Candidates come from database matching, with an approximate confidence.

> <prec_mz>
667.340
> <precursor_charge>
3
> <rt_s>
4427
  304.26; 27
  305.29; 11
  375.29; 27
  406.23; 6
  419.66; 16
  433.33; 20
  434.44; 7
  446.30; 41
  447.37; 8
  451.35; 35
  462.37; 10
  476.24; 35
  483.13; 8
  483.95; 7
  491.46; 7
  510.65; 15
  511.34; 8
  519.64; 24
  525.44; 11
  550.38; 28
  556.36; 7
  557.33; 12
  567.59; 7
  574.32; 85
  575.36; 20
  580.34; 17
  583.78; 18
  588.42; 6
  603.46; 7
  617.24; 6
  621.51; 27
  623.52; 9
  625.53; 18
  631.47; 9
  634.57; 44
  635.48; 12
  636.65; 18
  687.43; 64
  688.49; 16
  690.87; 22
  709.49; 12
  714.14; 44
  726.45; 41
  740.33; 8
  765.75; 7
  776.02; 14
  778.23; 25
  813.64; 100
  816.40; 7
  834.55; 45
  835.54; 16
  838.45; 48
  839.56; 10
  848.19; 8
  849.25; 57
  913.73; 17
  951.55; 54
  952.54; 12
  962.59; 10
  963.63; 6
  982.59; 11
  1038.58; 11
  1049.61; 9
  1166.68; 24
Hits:
1. (itraq8)-QM(ox)EQ(deam)ISQFLQAAER: highly likely
Chemical formula: C78[13C]7H138N23[15N]O29S
Theoretical neutral mass: 1998.9987 Da
Explained intensity: 65%
Bond coverage: 13 of 13
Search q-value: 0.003
From protein: Transgelin-2 (Tagln2, Q5XFX0)
Protein positions: 89-102
Peak labels: 813.64 is b11++, 574.32 is y5, 687.43 is y6, 849.25 is b12++, 951.55 is b5, 838.45 is b4, 834.55 is y7, 714.14 is b9++, 446.30 is y4, 375.29 is y3, 304.26 is y2, 778.23 is b10++, 1166.68 is b7, 575.36 is y5 iso1, 433.33 is b1, 583.78 is b7++, 580.34 is b2, 913.73 is b13++, 688.49 is y6 iso1, 835.54 is y7 iso1, 952.54 is b5 iso1, 709.49 is b3, 557.33 is y5-NH3, 1038.58 is b6, 525.44 is y9++, 962.59 is y8, 839.56 is b4 iso1, 1049.61 is y9, 447.37 is y4 iso1, 556.36 is y5-H2O, 816.40 is y7-H2O, 434.44 is b1 iso1, 963.63 is y8 iso1

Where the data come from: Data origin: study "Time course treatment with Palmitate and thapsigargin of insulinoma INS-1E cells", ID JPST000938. This sample is of Rattus rattus origin. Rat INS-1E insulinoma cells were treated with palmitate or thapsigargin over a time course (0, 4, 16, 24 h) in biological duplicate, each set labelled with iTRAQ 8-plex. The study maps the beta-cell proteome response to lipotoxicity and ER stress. Recorded for this sample: material: INS-1E insulinoma cells; strain: INS-1E. The enzyme used for digestion was trypsin. Instrument and fragmentation method: LTQ Orbitrap Velos, CID. MS2 resolution: low (0.5 m/z tolerance).